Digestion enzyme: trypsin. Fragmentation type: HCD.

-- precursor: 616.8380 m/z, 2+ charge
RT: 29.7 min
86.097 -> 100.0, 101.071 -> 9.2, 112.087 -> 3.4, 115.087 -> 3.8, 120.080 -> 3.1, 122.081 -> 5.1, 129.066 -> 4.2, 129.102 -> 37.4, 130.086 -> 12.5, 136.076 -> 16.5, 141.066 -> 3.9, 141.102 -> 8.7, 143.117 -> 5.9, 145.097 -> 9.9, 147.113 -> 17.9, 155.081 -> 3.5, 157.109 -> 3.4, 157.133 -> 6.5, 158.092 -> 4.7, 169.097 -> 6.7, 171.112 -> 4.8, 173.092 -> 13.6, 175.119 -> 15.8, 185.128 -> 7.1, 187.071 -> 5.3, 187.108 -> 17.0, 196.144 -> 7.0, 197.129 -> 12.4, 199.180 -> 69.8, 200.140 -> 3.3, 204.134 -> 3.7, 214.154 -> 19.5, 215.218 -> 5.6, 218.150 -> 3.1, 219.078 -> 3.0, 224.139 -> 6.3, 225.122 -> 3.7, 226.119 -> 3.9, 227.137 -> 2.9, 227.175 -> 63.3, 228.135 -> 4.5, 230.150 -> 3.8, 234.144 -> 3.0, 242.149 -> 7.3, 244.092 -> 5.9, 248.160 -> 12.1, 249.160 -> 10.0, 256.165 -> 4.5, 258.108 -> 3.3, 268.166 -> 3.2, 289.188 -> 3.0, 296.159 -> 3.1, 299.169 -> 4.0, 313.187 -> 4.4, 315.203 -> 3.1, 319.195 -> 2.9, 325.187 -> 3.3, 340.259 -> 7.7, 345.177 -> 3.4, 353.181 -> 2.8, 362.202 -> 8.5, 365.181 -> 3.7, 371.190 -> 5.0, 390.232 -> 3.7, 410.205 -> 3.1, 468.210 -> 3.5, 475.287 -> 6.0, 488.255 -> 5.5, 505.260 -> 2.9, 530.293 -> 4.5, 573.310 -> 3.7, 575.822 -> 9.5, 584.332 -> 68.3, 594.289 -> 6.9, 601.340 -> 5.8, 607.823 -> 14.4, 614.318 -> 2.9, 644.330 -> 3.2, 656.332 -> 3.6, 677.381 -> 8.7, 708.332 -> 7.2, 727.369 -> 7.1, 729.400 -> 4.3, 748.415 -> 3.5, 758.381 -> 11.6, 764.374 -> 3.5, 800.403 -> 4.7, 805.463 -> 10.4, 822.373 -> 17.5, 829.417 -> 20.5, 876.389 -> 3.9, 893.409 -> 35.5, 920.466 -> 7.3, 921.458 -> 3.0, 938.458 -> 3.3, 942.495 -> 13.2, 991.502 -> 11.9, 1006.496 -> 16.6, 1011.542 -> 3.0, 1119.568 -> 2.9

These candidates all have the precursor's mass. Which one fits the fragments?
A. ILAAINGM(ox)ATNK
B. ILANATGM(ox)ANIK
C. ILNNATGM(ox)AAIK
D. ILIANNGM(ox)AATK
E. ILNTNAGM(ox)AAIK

D - ILIANNGM(ox)AATK. Matching the b and y ions to the spectrum gives 5 for A, 5 for B, 4 for C, 12 for D and 4 for E.

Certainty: firm
Marked peaks: 147.113 y1, 248.160 y2, 319.195 y3, 390.232 y4, 594.289 y6, 708.332 y7, 822.373 y8, 893.409 y9, 1006.496 y10, 1119.568 y11, 227.175 b2, 340.259 b3, 129.102 y1-H2O, 130.086 y1-NH3, 230.150 y2-H2O, 530.293 y6-CH4SO, 644.330 y7-CH4SO, 758.381 y8-CH4SO, 829.417 y9-CH4SO, 876.389 y9-NH3, 942.495 y10-CH4SO, 199.180 a2, 607.823 precursor-H2O++, 299.169 int. IAN, 86.097 L/I immonium